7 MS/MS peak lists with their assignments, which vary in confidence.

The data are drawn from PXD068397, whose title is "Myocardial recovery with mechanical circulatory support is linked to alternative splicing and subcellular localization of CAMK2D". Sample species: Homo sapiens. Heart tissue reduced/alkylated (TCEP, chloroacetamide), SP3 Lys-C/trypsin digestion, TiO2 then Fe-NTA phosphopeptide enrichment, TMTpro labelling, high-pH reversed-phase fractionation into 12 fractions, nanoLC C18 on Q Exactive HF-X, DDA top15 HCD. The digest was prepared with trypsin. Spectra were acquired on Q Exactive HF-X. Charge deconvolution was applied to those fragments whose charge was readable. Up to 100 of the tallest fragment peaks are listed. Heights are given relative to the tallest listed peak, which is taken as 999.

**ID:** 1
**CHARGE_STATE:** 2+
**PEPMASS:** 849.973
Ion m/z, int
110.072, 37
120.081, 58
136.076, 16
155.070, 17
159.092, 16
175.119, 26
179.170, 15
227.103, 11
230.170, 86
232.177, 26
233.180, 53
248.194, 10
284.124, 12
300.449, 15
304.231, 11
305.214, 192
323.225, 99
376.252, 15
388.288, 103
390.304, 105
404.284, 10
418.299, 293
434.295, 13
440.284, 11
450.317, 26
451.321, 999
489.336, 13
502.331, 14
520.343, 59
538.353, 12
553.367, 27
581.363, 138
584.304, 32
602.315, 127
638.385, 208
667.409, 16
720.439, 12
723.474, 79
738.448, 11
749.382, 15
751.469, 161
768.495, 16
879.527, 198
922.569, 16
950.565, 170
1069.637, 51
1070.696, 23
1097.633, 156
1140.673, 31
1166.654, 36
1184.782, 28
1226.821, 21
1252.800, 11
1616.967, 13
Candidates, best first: {"(tmtpro)-LYGIQAFC(triox)K(tmtpro)": 0.90}
Molecular formula: C65[13C]14H125N13[15N]4O21S
Backbone bonds with an ion: 8 of 8
From protein: GrpE protein homolog 1, mitochondrial (GRPEL1, Q9HAV7)
Neutral mass: 1697.931 Da
Labelled peaks:
m/z 451.321: y1
m/z 602.315: y2
m/z 749.382: y3
m/z 418.299: b1
m/z 581.363: b2
m/z 638.385: b3
m/z 751.469: b4
m/z 879.527: b5
m/z 950.565: b6
m/z 1097.633: b7
m/z 434.295: y1-NH3
m/z 584.304: y2-H2O
m/z 390.304: a1
m/z 553.367: a2
m/z 723.474: a4
m/z 922.569: a6
m/z 1069.637: a7
m/z 120.081: imm(F)
m/z 136.076: imm(Y)
m/z 305.214: whole tag

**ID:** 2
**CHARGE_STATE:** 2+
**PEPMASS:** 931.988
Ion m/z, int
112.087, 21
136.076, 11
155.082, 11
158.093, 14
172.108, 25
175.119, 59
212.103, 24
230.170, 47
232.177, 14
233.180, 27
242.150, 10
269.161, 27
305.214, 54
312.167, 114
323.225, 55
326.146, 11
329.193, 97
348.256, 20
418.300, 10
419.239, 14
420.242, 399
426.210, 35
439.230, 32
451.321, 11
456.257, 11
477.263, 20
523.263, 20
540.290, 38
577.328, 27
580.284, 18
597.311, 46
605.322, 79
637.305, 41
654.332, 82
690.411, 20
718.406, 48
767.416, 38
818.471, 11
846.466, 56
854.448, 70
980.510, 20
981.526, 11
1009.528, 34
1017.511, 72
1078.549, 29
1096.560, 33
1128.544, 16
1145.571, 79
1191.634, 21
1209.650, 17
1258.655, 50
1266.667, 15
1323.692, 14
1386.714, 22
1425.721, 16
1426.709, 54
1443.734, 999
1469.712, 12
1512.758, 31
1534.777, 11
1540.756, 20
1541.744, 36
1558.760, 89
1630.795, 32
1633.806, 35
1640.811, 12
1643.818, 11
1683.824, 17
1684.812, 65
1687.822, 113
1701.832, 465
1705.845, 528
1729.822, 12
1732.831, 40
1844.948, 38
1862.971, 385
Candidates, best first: {"(tmtpro)-N(deam)GQIQYSIGGPNPGR": 0.99}
Molecular formula: C74[13C]7H128N22[15N]2O26
Backbone bonds with an ion: 12 of 14
From protein: NHL repeat-containing protein 2 (NHLRC2, Q8NBF2)
Neutral mass: 1861.961 Da
Labelled peaks:
m/z 175.119: y1
m/z 329.193: y3
m/z 540.290: y5
m/z 597.311: y6
m/z 654.332: y7
m/z 767.416: y8
m/z 854.448: y9
m/z 1017.511: y10
m/z 1145.571: y11
m/z 1258.655: y12
m/z 1386.714: y13
m/z 1443.734: y14
m/z 420.242: b1
m/z 477.263: b2
m/z 605.322: b3
m/z 718.406: b4
m/z 846.466: b5
m/z 1009.528: b6
m/z 1096.560: b7
m/z 1209.650: b8
m/z 1266.667: b9
m/z 1323.692: b10
m/z 1534.777: b12
m/z 158.093: y1-NH3
m/z 312.167: y3-NH3
m/z 426.210: y4-NH3
m/z 523.263: y5-NH3
m/z 580.284: y6-NH3
m/z 637.305: y7-NH3
m/z 1128.544: y11-NH3
m/z 1425.721: y14-H2O
m/z 1426.709: y14-NH3
m/z 1078.549: b7-H2O
m/z 1191.634: b8-H2O
m/z 577.328: a3
m/z 690.411: a4
m/z 818.471: a5
m/z 981.526: a6
m/z 1862.971: p
m/z 155.082: int. GP
m/z 212.103: int. PN
m/z 242.150: int. QI
m/z 326.146: int. GGPN
m/z 112.087: imm(R-NH3)
m/z 136.076: imm(Y)
m/z 305.214: whole tag

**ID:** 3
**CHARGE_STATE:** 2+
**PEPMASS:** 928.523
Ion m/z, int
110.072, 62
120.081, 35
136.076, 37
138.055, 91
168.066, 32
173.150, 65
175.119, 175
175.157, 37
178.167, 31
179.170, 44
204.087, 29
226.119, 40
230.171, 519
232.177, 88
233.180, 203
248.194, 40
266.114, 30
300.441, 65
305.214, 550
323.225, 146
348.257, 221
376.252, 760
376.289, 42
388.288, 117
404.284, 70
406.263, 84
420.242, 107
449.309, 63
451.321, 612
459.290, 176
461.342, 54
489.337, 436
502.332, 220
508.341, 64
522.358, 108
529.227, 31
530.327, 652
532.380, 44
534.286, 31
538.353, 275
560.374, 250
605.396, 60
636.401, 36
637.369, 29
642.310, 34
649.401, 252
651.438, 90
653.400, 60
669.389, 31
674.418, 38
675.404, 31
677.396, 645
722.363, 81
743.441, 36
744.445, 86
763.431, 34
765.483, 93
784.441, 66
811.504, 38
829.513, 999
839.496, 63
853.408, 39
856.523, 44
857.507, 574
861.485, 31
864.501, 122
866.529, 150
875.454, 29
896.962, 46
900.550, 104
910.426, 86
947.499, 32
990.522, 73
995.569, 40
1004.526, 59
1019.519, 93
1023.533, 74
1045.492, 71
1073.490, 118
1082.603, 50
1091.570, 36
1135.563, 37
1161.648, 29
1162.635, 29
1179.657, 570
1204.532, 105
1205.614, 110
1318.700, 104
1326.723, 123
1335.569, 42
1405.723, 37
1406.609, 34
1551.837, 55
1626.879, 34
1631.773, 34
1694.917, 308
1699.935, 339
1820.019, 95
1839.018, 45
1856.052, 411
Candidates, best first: {"(tmtpro)-PGAFPSETNLSK(tmtpro)": 0.99}
Molecular formula: C71[13C]14H136N16[15N]4O25
Backbone bonds with an ion: 10 of 11
From protein: E3 ubiquitin-protein ligase UBR3 (UBR3, Q6ZT12)
Neutral mass: 1855.031 Da
Labelled peaks:
m/z 451.321: y1
m/z 538.353: y2
m/z 651.438: y3
m/z 765.483: y4
m/z 866.529: y5
m/z 995.569: y6
m/z 1082.603: y7
m/z 1179.657: y8
m/z 1326.723: y9
m/z 459.290: b2
m/z 530.327: b3
m/z 677.396: b4
m/z 861.485: b6
m/z 990.522: b7
m/z 1091.570: b8
m/z 1205.614: b9
m/z 1318.700: b10
m/z 1405.723: b11
m/z 1161.648: y8-H2O
m/z 1162.635: y8-NH3
m/z 502.332: a3
m/z 649.401: a4
m/z 1856.052: p
m/z 529.227: int. PSETN
m/z 642.310: int. PSETNL
m/z 120.081: imm(F)
m/z 305.214: whole tag

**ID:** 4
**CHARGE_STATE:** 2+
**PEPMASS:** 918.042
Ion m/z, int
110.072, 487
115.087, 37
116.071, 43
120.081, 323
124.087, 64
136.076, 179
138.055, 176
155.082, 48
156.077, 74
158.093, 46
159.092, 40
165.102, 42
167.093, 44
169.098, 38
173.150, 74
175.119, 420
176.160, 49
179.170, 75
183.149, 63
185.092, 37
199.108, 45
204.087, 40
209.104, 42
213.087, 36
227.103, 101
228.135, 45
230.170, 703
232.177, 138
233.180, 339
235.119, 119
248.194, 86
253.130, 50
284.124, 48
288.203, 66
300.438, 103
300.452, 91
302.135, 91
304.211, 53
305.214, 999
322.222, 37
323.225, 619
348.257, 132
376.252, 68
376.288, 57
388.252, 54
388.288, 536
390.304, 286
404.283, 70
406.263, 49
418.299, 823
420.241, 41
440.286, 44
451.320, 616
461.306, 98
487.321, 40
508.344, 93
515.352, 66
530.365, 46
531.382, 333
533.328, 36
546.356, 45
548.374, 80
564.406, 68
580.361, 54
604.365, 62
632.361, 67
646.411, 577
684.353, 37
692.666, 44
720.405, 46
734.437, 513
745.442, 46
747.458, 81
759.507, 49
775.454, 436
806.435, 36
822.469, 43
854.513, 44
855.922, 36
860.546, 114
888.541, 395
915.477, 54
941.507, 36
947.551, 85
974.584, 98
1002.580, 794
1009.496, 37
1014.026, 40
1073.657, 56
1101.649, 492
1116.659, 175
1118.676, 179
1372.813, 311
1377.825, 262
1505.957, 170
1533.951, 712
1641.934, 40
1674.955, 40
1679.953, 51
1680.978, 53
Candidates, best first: {"(tmtpro)-IIDELNVK(tmtpro)PEG": 0.99}
Molecular formula: C70[13C]14H141N15[15N]4O25
Backbone bonds with an ion: 8 of 10
From protein: Collagen alpha-3(VI) chain (COL6A3, P12111)
Neutral mass: 1834.069 Da
Labelled peaks:
m/z 302.135: y3
m/z 734.437: y4
m/z 947.551: y6
m/z 418.299: b1
m/z 531.382: b2
m/z 646.411: b3
m/z 775.454: b4
m/z 888.541: b5
m/z 1002.580: b6
m/z 1101.649: b7
m/z 1533.951: b8
m/z 284.124: y3-H2O
m/z 390.304: a1
m/z 747.458: a4
m/z 860.546: a5
m/z 974.584: a6
m/z 1073.657: a7
m/z 1505.957: a8
m/z 759.507: int. LNVK(tmtpro)
m/z 305.214: whole tag

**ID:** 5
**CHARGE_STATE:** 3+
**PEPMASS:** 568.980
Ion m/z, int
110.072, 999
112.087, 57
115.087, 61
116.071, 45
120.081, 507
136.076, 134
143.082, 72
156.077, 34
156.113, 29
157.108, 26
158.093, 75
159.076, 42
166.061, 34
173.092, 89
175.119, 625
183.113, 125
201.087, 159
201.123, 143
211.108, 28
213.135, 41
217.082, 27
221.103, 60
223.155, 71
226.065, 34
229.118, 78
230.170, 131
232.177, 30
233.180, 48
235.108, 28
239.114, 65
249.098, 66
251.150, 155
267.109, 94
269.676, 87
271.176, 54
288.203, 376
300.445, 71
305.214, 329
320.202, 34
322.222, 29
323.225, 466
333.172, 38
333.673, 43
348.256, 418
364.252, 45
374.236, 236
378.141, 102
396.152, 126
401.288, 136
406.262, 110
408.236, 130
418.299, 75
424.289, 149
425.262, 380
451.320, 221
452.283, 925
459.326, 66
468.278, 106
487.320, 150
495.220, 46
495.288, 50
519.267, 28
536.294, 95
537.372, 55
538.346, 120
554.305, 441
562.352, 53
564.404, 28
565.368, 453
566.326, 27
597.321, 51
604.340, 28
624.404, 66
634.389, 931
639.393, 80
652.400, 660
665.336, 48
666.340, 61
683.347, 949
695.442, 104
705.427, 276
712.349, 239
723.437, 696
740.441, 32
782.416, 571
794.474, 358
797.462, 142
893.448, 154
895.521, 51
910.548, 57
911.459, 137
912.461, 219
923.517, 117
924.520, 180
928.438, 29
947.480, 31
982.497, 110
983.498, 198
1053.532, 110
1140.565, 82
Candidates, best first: {"(tmtpro)-FLSAAEVEEHLR": 0.99}
Molecular formula: C70[13C]7H122N18[15N]2O23
Backbone bonds with an ion: 11 of 11
From protein: Ketimine reductase mu-crystallin (CRYM, Q14894)
Neutral mass: 1703.918 Da
Labelled peaks:
m/z 175.119: y1
m/z 288.203: y2
m/z 425.262: y3
m/z 213.135: y3++
m/z 554.305: y4
m/z 683.347: y5
m/z 782.416: y6
m/z 911.459: y7
m/z 982.497: y8
m/z 1053.532: y9
m/z 1140.565: y10
m/z 452.283: b1
m/z 565.368: b2
m/z 652.400: b3
m/z 723.437: b4
m/z 794.474: b5
m/z 923.517: b6
m/z 157.108: y1-H2O
m/z 158.093: y1-NH3
m/z 271.176: y2-NH3
m/z 408.236: y3-NH3
m/z 536.294: y4-H2O
m/z 665.336: y5-H2O
m/z 333.172: y5-H2O++
m/z 893.448: y7-H2O
m/z 634.389: b3-H2O
m/z 705.427: b4-H2O
m/z 424.289: a1
m/z 537.372: a2
m/z 624.404: a3
m/z 695.442: a4
m/z 895.521: a6
m/z 115.087: int. AA-CO
m/z 143.082: int. AA
m/z 159.076: int. SA
m/z 173.092: int. AE-CO
m/z 183.113: int. LS-H2O
m/z 201.087: int. AE
m/z 201.123: int. LS
m/z 211.108: int. EV-H2O
m/z 223.155: int. HL-CO
m/z 229.118: int. EV
m/z 239.114: int. EH-CO
m/z 249.098: int. EH-H2O
m/z 251.150: int. HL
m/z 267.109: int. EH
m/z 378.141: int. EEH-H2O
m/z 396.152: int. EEH
m/z 495.220: int. VEEH
m/z 110.072: imm(H)
m/z 112.087: imm(R-NH3)
m/z 120.081: imm(F)
m/z 305.214: whole tag

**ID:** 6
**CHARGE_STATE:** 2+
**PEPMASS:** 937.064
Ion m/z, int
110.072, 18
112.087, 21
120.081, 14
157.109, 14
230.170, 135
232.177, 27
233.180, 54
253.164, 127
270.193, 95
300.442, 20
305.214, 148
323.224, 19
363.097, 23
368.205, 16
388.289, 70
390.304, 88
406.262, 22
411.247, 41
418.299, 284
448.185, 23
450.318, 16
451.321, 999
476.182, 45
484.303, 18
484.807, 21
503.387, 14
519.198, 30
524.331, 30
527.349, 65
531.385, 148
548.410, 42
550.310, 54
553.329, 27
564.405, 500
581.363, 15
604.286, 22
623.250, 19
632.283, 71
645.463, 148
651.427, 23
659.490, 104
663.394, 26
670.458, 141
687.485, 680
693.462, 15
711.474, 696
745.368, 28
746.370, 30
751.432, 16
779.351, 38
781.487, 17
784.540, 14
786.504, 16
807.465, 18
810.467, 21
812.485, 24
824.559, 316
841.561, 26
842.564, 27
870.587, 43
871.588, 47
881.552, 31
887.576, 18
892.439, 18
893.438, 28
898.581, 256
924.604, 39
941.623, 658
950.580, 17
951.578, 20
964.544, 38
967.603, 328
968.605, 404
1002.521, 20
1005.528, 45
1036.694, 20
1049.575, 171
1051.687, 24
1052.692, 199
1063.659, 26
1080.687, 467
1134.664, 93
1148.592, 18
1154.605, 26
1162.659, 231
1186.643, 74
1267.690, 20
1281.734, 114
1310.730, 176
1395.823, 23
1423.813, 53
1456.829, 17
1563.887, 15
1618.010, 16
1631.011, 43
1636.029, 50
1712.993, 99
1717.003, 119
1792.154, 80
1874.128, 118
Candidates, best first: {"(tmtpro)-ILRPGGC(triox)LFLK(tmtpro)": 0.90}
Molecular formula: C73[13C]14H147N17[15N]4O21S
Backbone bonds with an ion: 10 of 10
From protein: Anamorsin (CIAPIN1, Q6FI81)
Neutral mass: 1872.113 Da
Labelled peaks:
m/z 451.321: y1
m/z 564.405: y2
m/z 711.474: y3
m/z 824.559: y4
m/z 1186.643: y8
m/z 418.299: b1
m/z 531.385: b2
m/z 687.485: b3
m/z 784.540: b4
m/z 841.561: b5
m/z 898.581: b6
m/z 1049.575: b7
m/z 1162.659: b8
m/z 693.462: y3-H2O
m/z 670.458: b3-NH3
m/z 881.552: b6-NH3
m/z 390.304: a1
m/z 503.387: a2
m/z 659.490: a3
m/z 870.587: a6
m/z 1134.664: a8
m/z 270.193: int. LR
m/z 363.097: int. PGGC(triox)
m/z 368.205: int. RPGG
m/z 476.182: int. PGGC(triox)L
m/z 623.250: int. PGGC(triox)LF
m/z 112.087: imm(R-NH3)
m/z 120.081: imm(F)
m/z 305.214: whole tag
m/z 842.564: b5 13C
m/z 871.588: a6 13C

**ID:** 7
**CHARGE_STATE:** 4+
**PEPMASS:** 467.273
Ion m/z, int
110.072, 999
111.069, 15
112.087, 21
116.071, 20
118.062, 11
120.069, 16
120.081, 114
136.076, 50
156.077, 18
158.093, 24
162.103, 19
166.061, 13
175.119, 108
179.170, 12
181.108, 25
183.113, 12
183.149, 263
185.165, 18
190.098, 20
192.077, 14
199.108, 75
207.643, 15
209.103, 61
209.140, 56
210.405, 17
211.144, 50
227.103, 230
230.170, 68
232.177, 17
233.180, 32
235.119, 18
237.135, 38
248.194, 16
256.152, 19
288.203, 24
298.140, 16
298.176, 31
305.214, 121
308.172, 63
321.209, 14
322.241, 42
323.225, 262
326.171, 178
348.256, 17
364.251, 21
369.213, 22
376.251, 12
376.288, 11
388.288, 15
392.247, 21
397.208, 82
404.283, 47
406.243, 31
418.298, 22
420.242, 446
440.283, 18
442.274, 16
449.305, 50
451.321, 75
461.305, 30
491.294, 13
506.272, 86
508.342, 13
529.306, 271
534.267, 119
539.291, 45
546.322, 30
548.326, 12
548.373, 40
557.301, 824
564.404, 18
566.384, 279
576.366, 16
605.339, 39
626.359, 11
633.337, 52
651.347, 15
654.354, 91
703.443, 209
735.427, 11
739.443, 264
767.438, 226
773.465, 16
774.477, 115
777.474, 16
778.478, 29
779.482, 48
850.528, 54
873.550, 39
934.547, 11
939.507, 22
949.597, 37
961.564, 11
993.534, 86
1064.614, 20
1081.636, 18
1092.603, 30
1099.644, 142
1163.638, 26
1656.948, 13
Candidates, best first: unassigned
Neutral mass: 1865.063 Da